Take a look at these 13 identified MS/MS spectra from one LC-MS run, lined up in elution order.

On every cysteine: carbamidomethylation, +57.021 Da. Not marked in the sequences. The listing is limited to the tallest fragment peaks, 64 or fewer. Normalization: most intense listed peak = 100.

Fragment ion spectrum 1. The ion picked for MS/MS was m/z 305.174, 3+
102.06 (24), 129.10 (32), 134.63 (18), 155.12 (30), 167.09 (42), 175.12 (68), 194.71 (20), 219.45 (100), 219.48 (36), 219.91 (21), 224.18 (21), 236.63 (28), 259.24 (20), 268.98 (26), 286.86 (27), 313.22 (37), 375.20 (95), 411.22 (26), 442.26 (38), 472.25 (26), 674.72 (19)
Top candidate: KLAEPAER (confidence 0.95)
Explained intensity: 48%; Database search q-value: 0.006
Fragment assignments:
mz,ion
175.12,y1 +R
375.20,y3 +AE
472.25,y4 +P
236.63,y4++
313.22,b3 +KLA
442.26,b4 +E
224.18,b2-H2O
411.22,LAEP internal
102.06,imm(E)

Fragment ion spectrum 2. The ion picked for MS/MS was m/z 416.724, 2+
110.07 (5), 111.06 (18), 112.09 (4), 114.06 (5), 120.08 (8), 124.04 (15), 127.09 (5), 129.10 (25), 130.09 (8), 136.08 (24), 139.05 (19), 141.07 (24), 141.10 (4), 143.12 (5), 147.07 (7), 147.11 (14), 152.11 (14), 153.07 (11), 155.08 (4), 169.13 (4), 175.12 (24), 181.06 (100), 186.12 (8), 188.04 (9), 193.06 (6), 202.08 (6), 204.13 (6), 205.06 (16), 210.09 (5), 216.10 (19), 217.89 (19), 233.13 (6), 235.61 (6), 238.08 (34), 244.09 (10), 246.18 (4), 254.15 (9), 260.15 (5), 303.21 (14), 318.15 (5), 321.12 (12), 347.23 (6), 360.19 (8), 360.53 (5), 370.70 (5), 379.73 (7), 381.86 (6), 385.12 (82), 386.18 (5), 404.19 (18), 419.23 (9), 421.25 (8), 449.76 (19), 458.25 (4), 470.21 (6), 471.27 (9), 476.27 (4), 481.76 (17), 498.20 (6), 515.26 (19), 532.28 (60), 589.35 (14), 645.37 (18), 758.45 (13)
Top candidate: AGDLETVK (confidence 0.90)
Explained intensity: 14%; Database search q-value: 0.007
Fragment assignments:
mz,ion
147.11,y1 +K
246.18,y2 +V
347.23,y3 +T
476.27,y4 +E
589.35,y5 +L
244.09,b3 +AGD
129.10,y1-H2O
130.09,y1-NH3
111.06,b2-H2O
216.10,a3

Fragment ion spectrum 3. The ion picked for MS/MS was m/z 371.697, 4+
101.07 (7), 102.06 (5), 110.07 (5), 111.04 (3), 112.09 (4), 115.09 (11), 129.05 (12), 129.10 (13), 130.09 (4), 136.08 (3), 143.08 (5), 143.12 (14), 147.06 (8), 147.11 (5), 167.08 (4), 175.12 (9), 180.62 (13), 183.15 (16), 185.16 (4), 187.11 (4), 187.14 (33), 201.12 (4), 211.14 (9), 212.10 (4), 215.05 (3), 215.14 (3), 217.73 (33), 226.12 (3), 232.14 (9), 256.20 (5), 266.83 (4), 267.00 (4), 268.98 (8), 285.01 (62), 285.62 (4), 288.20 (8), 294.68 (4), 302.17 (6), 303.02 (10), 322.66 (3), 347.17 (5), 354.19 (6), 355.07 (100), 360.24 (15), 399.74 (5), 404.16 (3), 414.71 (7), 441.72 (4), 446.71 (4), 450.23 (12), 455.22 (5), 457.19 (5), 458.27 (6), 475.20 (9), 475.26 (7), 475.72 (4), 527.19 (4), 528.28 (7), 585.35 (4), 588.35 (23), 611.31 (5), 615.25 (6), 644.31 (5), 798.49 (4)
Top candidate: ACKDPNPIIDGRK (confidence 0.99)
Explained intensity: 18%; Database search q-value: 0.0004
Fragment assignments:
mz,ion
147.11,y1 +K
360.24,y3 +GR
180.62,y3++
475.26,y4 +D
588.35,y5 +I
294.68,y5++
798.49,y7 +PI
399.74,y7++
266.83,y7+++
475.20,b4
129.10,y1-H2O
130.09,y1-NH3
457.19,b4-H2O
112.09,imm(R-NH3)

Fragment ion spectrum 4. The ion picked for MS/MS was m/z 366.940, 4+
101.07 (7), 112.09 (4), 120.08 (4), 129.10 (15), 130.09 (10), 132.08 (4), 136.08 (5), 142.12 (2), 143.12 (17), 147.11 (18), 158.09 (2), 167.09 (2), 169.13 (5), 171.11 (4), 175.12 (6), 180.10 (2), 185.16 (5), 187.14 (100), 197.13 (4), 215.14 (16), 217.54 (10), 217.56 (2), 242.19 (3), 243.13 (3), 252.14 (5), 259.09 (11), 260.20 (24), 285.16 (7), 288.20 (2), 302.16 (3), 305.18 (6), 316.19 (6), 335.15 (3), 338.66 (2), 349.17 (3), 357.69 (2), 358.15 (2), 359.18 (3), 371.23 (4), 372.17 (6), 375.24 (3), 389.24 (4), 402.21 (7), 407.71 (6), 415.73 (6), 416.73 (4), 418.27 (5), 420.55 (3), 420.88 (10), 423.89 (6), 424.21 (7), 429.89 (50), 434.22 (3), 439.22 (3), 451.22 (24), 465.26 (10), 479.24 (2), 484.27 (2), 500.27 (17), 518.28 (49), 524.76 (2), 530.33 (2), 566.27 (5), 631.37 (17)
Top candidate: LM(+15.99)RTDRLEVCR (confidence 0.99)
Explained intensity: 22%; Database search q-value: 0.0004
Fragment assignments:
mz,ion
175.12,y1 +R
335.15,y2 +C
434.22,y3 +V
416.73,y6++ +RLE
524.76,y8++ +TD
402.21,y9+++ +R
451.22,y10+++ +M(+15.99)
518.28,b4
158.09,y1-NH3
197.13,b2-CH4SO
500.27,b4-H2O
389.24,a3
112.09,imm(R-NH3)

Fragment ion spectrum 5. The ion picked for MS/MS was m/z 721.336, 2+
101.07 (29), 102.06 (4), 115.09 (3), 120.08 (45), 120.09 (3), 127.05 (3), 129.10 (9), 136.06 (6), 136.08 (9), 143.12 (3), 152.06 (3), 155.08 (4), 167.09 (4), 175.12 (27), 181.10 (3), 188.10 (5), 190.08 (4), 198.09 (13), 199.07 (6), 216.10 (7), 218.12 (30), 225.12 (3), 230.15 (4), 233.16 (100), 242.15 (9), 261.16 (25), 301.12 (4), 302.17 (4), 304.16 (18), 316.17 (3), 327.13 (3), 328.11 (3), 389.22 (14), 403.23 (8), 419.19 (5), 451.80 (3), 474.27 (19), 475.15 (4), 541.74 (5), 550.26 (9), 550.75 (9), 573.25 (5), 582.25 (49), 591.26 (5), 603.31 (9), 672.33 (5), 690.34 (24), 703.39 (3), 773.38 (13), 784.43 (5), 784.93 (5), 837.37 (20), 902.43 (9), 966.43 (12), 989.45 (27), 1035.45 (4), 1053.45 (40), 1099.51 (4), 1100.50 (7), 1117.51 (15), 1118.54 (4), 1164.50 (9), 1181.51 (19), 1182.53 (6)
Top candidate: FIQSEM(+15.99)SEAVER (confidence 0.99)
Explained intensity: 75%; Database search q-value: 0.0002
Fragment assignments:
mz,ion
175.12,y1 +R
304.16,y2 +E
403.23,y3 +V
474.27,y4 +A
603.31,y5 +E
690.34,y6 +S
837.37,y7 +M(+15.99)
419.19,y7++
966.43,y8 +E
1053.45,y9 +S
1181.51,y10 +Q
591.26,y10++
261.16,b2 +FI
389.22,b3 +Q
672.33,y6-H2O
773.38,y7-CH4SO
989.45,y9-CH4SO
1035.45,y9-H2O
1117.51,y10-CH4SO
1164.50,y10-NH3
582.25,y10-H2O++
233.16,a2
188.10,QS-CO internal
198.09,QS-H2O internal
216.10,QS internal
242.15,IQ internal
101.07,imm(Q)
102.06,imm(E)
120.08,imm(F)

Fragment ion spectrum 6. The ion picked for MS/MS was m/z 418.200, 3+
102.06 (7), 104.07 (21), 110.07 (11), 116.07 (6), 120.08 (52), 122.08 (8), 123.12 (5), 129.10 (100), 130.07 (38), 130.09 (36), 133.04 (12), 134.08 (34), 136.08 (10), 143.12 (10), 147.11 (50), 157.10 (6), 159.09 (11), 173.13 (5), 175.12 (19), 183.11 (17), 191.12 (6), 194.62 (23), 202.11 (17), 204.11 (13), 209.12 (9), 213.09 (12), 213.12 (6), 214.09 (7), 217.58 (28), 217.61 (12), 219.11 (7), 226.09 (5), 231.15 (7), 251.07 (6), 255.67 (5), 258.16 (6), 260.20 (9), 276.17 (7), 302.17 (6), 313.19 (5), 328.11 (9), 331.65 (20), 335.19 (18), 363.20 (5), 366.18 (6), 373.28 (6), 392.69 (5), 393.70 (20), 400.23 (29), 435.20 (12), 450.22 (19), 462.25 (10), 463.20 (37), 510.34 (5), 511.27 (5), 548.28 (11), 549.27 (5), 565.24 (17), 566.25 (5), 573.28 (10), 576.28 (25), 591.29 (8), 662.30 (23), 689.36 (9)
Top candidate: KFWEPDDSTK (confidence 0.99)
Explained intensity: 46%; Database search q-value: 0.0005
Fragment assignments:
mz,ion
147.11,y1 +K
335.19,y3 +ST
450.22,y4 +D
565.24,y5 +D
662.30,y6 +P
331.65,y6++
276.17,b2 +KF
462.25,b3 +W
591.29,b4 +E
129.10,y1-H2O
130.09,y1-NH3
116.07,y2-NH3++
159.09,y3-H2O++
258.16,b2-H2O
573.28,b4-H2O
328.11,PDD internal
463.20,FWE internal
102.06,imm(E)
120.08,imm(F)

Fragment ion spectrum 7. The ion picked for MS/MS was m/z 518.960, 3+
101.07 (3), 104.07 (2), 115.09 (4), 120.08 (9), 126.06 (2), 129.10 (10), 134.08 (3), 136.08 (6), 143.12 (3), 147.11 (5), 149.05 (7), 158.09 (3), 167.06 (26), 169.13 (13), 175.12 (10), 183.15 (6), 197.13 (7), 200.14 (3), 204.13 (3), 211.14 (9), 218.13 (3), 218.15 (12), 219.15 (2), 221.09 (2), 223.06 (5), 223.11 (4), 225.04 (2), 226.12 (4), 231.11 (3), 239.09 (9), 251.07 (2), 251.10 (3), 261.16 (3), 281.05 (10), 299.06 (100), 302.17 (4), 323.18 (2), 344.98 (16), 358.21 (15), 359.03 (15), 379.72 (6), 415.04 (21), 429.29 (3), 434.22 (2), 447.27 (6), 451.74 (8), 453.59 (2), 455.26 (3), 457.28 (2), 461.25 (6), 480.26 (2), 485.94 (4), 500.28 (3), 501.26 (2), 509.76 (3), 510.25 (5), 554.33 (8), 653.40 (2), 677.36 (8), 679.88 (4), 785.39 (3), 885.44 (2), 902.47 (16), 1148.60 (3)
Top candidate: VPPLFVPQGTSERK (confidence 0.90)
Explained intensity: 22%; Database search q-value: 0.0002
Fragment assignments:
mz,ion
147.11,y1 +K
677.36,y6
902.47,y8 +PQ
451.74,y8++
1148.60,y10 +FV
679.88,y12++ +PL
453.59,y12+++
485.94,y13+++ +P
197.13,b2 +VP
554.33,b5 +PLF
653.40,b6 +V
129.10,y1-H2O
885.44,y8-NH3
169.13,a2
101.07,imm(Q)
120.08,imm(F)

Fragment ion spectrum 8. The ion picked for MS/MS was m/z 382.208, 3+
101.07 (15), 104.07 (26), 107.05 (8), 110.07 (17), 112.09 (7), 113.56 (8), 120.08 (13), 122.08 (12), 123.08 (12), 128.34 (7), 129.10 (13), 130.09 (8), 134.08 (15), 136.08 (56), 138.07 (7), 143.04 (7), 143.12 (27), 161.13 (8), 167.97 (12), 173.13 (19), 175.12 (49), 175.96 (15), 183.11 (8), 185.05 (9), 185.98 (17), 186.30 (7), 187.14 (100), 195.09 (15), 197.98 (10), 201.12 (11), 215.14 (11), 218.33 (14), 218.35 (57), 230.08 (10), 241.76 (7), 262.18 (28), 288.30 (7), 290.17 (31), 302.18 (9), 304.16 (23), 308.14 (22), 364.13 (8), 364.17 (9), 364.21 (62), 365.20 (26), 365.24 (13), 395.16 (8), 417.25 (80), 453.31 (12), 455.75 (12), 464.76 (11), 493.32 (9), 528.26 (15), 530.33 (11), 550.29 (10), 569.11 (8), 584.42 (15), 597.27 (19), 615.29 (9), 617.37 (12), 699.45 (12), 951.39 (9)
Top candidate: HGLGYSLLER (confidence 0.99)
Explained intensity: 32%; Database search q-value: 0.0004
Fragment assignments:
mz,ion
175.12,y1 +R
304.16,y2 +E
417.25,y3 +L
530.33,y4 +L
617.37,y5 +S
195.09,b2 +HG
365.20,b4 +LG
528.26,b5 +Y
615.29,b6 +S
308.14,b6++
597.27,b6-H2O
110.07,imm(H)
112.09,imm(R-NH3)
136.08,imm(Y)

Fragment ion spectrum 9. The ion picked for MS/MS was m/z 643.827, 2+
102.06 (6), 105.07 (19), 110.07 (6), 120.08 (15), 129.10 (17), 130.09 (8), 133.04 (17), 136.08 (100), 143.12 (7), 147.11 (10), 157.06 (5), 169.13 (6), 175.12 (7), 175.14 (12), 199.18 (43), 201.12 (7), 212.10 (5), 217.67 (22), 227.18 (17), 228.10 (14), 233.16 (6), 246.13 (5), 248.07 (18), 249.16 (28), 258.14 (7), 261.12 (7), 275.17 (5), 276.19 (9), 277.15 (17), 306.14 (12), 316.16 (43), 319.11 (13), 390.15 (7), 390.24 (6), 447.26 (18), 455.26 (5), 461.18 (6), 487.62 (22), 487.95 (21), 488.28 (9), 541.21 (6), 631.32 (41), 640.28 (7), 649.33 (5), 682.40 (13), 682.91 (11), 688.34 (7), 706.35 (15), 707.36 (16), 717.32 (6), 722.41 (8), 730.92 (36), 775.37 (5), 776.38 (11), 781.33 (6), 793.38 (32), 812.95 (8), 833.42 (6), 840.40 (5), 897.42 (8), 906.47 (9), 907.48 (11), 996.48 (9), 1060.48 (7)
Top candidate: LLYGSLVCM(+15.99)SK (confidence 0.99)
Explained intensity: 34%; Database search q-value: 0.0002
Fragment assignments:
mz,ion
147.11,y1 +K
541.21,y4 +CM(+15.99)S
640.28,y5 +V
840.40,y7 +SL
897.42,y8 +G
1060.48,y9 +Y
227.18,b2 +LL
390.24,b3 +Y
447.26,b4 +G
906.47,b8
129.10,y1-H2O
130.09,y1-NH3
833.42,y8-CH4SO
996.48,y9-CH4SO
199.18,a2
258.14,GSL internal
133.04,imm(C(cam))
136.08,imm(Y)

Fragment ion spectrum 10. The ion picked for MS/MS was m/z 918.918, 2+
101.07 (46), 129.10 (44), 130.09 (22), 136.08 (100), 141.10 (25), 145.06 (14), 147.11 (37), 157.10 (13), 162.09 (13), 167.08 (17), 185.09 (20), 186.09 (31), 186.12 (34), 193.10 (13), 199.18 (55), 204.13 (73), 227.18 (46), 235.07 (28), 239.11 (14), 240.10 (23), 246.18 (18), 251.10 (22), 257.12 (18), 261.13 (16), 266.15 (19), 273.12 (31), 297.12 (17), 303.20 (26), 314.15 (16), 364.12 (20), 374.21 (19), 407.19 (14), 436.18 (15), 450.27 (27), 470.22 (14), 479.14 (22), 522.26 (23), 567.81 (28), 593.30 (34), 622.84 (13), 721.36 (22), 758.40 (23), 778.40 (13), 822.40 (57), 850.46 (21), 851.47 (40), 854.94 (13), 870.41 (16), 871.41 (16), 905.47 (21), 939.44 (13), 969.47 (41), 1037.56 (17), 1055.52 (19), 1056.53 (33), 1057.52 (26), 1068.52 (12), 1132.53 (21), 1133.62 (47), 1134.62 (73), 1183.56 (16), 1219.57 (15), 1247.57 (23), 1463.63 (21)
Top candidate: LLM(+15.99)SEDYFTQAM(+15.99)EVK (confidence 0.90)
Explained intensity: 43%; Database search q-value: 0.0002
Fragment assignments:
mz,ion
147.11,y1 +K
246.18,y2 +V
522.26,y4 +M(+15.99)E
593.30,y5 +A
721.36,y6 +Q
822.40,y7 +T
969.47,y8 +F
1132.53,y9 +Y
1247.57,y10 +D
1463.63,y12 +SE
227.18,b2 +LL
374.21,b3 +M(+15.99)
129.10,y1-H2O
130.09,y1-NH3
758.40,y7-CH4SO
905.47,y8-CH4SO
1183.56,y10-CH4SO
199.18,a2
364.12,M(+15.99)SE internal
479.14,M(+15.99)SED internal
101.07,imm(Q)
136.08,imm(Y)

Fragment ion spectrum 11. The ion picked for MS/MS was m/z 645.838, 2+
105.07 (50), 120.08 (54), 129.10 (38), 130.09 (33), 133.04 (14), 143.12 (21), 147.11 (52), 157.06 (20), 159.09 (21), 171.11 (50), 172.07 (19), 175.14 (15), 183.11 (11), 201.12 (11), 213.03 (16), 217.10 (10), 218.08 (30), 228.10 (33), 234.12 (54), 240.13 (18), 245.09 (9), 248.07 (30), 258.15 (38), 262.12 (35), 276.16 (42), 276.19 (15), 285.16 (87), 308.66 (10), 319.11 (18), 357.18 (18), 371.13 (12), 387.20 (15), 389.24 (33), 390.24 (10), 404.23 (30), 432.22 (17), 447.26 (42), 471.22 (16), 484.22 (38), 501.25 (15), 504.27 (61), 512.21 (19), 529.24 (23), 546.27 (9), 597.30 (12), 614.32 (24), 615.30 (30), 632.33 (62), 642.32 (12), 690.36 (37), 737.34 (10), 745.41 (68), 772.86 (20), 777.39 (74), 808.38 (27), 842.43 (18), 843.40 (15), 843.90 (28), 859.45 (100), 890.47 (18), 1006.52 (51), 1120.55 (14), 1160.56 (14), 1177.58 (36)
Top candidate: LGNFNLQDIEK (confidence 0.99)
Explained intensity: 60%; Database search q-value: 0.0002
Fragment assignments:
mz,ion
147.11,y1 +K
276.16,y2 +E
389.24,y3 +I
504.27,y4 +D
632.33,y5 +Q
745.41,y6 +L
859.45,y7 +N
1006.52,y8 +F
1120.55,y9 +N
1177.58,y10 +G
171.11,b2 +LG
285.16,b3 +N
432.22,b4 +F
546.27,b5 +N
129.10,y1-H2O
130.09,y1-NH3
258.15,y2-H2O
615.30,y5-NH3
842.43,y7-NH3
1160.56,y10-NH3
529.24,b5-NH3
642.32,b6-NH3
143.12,a2
404.23,a4
172.07,GN internal
234.12,NF-CO internal
262.12,NF internal
357.18,LQD internal
471.22,NLQD internal
120.08,imm(F)

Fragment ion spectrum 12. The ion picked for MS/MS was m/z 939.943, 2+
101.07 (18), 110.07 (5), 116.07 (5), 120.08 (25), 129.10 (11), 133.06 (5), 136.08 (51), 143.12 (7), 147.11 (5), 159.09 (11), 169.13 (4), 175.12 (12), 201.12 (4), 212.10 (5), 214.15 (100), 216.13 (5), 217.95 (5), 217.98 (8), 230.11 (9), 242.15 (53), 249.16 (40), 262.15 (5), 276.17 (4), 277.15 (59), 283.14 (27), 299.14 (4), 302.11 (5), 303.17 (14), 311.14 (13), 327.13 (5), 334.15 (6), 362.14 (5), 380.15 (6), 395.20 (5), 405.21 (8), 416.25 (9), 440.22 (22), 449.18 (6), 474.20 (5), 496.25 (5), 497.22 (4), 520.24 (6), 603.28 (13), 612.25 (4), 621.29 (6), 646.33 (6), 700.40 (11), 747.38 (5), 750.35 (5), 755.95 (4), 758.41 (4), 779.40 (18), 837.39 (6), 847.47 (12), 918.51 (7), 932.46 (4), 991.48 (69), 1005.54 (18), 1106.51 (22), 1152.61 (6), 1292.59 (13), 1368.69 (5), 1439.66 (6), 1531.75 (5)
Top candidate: LYYFWDPDYQEALR (confidence 0.90)
Explained intensity: 52%; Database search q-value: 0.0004
Fragment assignments:
mz,ion
175.12,y1 +R
779.40,y6
991.48,y8 +PD
496.25,y8++
1106.51,y9 +D
1292.59,y10 +W
1439.66,y11 +F
277.15,b2 +LY
440.22,b3 +Y
249.16,a2
283.14,YF-CO internal
299.14,YY-CO internal
302.11,WD internal
311.14,YF internal
327.13,YY internal
334.15,FW internal
449.18,FWD internal
474.20,YYF internal
497.22,YFW internal
101.07,imm(Q)
120.08,imm(F)
136.08,imm(Y)
159.09,imm(W)

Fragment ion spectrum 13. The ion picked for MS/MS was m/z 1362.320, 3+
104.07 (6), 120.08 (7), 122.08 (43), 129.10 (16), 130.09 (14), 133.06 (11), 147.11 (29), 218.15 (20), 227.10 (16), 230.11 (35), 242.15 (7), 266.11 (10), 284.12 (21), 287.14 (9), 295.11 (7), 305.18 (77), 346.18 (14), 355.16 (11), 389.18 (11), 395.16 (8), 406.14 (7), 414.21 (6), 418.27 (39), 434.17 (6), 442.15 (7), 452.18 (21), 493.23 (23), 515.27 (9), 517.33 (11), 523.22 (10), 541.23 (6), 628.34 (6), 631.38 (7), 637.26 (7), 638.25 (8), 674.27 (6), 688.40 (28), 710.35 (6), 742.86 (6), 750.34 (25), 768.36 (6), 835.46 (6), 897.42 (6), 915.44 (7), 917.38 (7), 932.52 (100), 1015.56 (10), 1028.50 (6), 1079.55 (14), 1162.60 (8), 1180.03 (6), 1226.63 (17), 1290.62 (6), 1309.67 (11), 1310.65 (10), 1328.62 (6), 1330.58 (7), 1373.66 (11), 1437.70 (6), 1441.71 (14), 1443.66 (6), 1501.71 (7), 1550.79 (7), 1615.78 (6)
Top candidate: EGPEGANLFIYHLPQEFGDQDILQM(+15.99)FM(+15.99)PFGNVISAK (confidence 0.99)
Explained intensity: 70%; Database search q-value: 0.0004
Fragment assignments:
mz,ion
147.11,y1 +K
218.15,y2 +A
305.18,y3 +S
418.27,y4 +I
517.33,y5 +V
631.38,y6 +N
688.40,y7 +G
835.46,y8 +F
932.52,y9 +P
1079.55,y10 +M(+15.99)
1226.63,y11 +F
1373.66,y12 +M(+15.99)
1501.71,y13 +Q
284.12,b3 +EGP
541.23,b6 +EGA
1028.50,b10
1328.62,b12 +YH
1441.71,b13 +L
129.10,y1-H2O
130.09,y1-NH3
1309.67,y12-CH4SO
266.11,b3-H2O
395.16,b4-H2O
452.18,b5-H2O
523.22,b6-H2O
637.26,b7-H2O
638.25,b7-NH3
750.34,b8-H2O
897.42,b9-H2O
227.10,PE internal
242.15,LQ internal
295.11,M(+15.99)F internal
355.16,PQE internal
389.18,LQM(+15.99) internal
414.21,IYH internal
442.15,M(+15.99)FM(+15.99) internal
628.34,PFGNVI internal
120.08,imm(F)

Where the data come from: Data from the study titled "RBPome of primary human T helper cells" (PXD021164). Sample from Homo sapiens. Recorded for this sample: material: CD4+ T helper cells (TH0 culture); treatment: UV crosslinking; extract: oligo-dT RNA interactome capture eluate, RNase treated. Digestion enzyme: trypsin. Run on Q Exactive HF, fragmented with HCD.